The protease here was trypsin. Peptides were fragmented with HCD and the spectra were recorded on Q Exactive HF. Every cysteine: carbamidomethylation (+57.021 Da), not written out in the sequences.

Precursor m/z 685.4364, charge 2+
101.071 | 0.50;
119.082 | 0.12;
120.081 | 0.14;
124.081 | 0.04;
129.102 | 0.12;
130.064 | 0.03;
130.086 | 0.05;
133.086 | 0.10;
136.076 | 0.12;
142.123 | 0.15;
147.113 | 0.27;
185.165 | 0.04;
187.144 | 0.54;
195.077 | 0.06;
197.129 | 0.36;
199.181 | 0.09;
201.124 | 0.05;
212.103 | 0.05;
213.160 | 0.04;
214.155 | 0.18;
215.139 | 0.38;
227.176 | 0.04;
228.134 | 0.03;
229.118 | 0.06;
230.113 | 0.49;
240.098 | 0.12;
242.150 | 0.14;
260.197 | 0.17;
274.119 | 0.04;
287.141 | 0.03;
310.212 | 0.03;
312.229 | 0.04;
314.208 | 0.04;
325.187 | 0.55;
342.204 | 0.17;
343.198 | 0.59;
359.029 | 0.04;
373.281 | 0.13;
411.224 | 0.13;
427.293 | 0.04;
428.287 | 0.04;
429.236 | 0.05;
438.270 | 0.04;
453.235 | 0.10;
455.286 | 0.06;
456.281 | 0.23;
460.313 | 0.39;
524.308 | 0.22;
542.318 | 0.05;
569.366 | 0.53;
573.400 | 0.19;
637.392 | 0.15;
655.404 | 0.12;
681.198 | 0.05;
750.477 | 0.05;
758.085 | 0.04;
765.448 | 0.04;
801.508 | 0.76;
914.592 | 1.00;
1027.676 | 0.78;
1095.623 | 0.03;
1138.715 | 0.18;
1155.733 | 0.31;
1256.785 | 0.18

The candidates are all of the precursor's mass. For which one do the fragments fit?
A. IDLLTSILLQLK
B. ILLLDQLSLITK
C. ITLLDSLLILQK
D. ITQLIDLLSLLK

It is D, ITQLIDLLSLLK.

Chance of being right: 0.99
Peak annotations:
101.071	immonium Q
129.102	y1-H2O
130.086	y1-NH3
147.113	y1
187.144	a2
197.129	b2-H2O
199.181	internal LI-CO
201.124	internal LS
212.103	internal TQ-H2O
214.155	internal QL-CO
215.139	b2
227.176	internal LI
229.118	internal ID
230.113	internal TQ
242.150	internal QL
260.197	y2
314.208	internal LLS
325.187	b3-H2O
342.204	internal LID
343.198	b3
373.281	y3
427.293	internal LLSL
428.287	a4
429.236	internal DLLS
438.270	b4-H2O
455.286	internal LIDL
456.281	b4
460.313	y4
569.366	b5
573.400	y5
801.508	y7
914.592	y8
1027.676	y9
1138.715	y10-NH3
1155.733	y10
1256.785	y11